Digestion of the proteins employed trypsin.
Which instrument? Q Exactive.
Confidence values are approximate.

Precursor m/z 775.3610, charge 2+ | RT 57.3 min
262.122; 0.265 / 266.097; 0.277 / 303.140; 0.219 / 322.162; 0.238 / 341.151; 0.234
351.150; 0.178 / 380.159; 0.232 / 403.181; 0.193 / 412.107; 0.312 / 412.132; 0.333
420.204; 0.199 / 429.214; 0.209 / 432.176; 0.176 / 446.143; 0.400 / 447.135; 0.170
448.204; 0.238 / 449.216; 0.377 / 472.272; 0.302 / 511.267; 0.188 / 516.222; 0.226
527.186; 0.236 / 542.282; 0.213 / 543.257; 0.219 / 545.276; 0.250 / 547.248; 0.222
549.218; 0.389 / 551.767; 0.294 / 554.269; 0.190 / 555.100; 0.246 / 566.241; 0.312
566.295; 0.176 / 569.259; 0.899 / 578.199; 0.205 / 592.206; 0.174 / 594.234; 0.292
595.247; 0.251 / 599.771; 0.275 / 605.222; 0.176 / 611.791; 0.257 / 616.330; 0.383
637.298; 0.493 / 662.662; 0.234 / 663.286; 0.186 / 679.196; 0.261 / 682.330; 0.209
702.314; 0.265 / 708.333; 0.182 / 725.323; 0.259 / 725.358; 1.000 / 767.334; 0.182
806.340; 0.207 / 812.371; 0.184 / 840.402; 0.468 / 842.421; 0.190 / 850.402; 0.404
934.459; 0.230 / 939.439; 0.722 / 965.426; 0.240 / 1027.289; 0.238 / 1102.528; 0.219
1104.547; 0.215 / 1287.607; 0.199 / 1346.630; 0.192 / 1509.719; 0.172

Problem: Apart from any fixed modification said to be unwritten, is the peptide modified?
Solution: Modifications to report: none.

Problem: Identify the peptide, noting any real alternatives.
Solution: FNWYVDGVEVHNA
Posterior probability: 0.98
Not ruled out: n/a

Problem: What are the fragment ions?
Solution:
- 262.122: b2+
- 341.151: y3+
- 420.204: a3+
- 448.204: b3+
- 543.257: y10-NH3++
- 551.767: y10++
- 569.259: y5+
- 594.234: b4-NH3+
- 708.333: y7-NH3+
- 725.358: y7+
- 840.402: y8+
- 939.439: y9+
- 1102.528: y10+
- 1346.630: b11+

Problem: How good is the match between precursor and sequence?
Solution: The calculated value is m/z 775.3571, and the resulting error is +5.0 ppm.

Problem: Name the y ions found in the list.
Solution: y3, y5, y7, y8, y9 and y10.